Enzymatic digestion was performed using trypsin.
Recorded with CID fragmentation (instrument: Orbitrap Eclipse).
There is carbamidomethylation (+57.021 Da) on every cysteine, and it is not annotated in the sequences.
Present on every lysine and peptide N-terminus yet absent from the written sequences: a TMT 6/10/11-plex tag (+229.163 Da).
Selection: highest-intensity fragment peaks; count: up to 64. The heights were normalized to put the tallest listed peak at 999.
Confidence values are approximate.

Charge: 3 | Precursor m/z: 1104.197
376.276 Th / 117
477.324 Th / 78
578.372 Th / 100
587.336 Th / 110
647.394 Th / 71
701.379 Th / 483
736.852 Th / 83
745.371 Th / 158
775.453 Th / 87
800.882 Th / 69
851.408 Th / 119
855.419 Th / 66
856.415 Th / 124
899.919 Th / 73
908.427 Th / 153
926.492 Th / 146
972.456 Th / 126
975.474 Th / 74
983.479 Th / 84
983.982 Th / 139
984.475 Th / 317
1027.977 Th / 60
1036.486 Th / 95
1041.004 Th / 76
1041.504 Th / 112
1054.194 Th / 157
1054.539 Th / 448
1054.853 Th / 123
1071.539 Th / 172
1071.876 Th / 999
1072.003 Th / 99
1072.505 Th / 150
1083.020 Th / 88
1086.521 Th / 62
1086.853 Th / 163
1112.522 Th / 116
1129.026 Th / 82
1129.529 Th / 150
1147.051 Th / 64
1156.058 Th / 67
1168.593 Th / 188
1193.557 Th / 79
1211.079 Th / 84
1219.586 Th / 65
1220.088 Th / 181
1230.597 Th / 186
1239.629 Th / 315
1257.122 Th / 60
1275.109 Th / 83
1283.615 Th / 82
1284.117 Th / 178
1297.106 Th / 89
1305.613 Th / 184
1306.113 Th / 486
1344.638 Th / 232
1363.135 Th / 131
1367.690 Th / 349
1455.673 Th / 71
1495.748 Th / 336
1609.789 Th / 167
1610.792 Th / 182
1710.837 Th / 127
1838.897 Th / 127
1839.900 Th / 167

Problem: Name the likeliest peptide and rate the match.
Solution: {"TQQNPQQNAQQNTQQNTQQQS(ph)TTK": "95%"}

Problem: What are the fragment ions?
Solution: 376.276 y1, 477.324 y2, 578.372 y3, 587.336 b3, 647.394 y4-H3PO4, 701.379 b4, 736.852 y10++, 745.371 y4, 775.453 y5-H3PO4, 800.882 y11++, 851.408 y12++, 855.419 y5-H2O, 899.919 y13-NH3++, 908.427 y13++, 926.492 b6, 972.456 y14++, 983.479 y6-H2O, 1027.977 y15-NH3++, 1036.486 y15++, 1071.539 parent-H3PO4+++, 1072.003 y16++, 1072.505 y16++ isotope, 1112.522 y7-NH3, 1129.026 y17++, 1129.529 y17++ isotope, 1168.593 b8, 1230.597 y8, 1239.629 b9, 1297.106 y20-NH3++, 1305.613 y20++, 1306.113 y20++ isotope, 1344.638 y9, 1367.690 b10, 1455.673 y10-NH3, 1495.748 b11, 1609.789 b12, 1610.792 b12 isotope, 1710.837 b13, 1838.897 b14, 1839.900 b14 isotope